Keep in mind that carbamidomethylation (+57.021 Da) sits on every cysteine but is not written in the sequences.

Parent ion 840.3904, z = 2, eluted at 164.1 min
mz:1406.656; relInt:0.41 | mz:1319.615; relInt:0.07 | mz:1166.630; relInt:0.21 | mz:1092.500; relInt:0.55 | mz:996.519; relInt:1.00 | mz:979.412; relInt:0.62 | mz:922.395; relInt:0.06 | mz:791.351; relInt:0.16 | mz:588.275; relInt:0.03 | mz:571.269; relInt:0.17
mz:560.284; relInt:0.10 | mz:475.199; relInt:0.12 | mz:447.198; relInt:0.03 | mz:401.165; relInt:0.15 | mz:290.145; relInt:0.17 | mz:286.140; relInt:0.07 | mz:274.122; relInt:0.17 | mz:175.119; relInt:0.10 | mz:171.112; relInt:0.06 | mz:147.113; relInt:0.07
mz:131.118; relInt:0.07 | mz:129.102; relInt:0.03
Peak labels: 175.119: y1 +R; 290.145: y2 +D; 791.351: y7; 922.395: y8 +M; 979.412: y9 +G; 1092.500: y10 +L; 1319.615: y13 +GGI; 1406.656: y14 +S; 274.122: b2 +IC; 475.199: b5 +SGG; 588.275: b6 +I; 447.198: a5; 560.284: a6
Sequence: ICSGGILGMGESLDDR (99%)
PTMs: only the fixed ones
Calculated mass: 1678.7655 Da
Precursor error: +0.5 ppm
Cleavages seen: 9 of 15
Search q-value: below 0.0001
Protein's organism: Pseudomonas putida
Neutral mass: 1678.766 Da
Apparently also in the isolation window: VADDLGIPHELMLEK [z=2] - 147.113: y1; 171.112: b2; 286.140: b3; 401.165: b4; 571.269: b6; 996.519: y8; 1166.630: y10

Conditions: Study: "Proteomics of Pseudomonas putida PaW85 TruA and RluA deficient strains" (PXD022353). The specimen is from Pseudomonas putida KT2440. The peptides come from proteins digested with trypsin. Mass spectrometer used: LTQ Orbitrap XL.